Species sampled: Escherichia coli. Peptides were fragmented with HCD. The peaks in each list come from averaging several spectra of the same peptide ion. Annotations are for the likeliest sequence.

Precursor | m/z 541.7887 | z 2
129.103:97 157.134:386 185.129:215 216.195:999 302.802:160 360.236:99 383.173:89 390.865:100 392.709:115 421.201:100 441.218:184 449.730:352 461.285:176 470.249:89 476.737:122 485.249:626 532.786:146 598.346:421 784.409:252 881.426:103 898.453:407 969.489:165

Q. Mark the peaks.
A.
- 129.103: y1-H2O
- 157.134: a2
- 185.129: b2
- 360.236: y3
- 392.709: y7++
- 441.218: y8-NH3++
- 449.730: y8++
- 461.285: y4
- 476.737: y9-NH3++
- 532.786: precursor-H2O++
- 598.346: y5
- 784.409: y7
- 881.426: y8-NH3
- 898.453: y8
- 969.489: y9

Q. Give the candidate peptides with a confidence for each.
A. IANGEHTGRK (99%)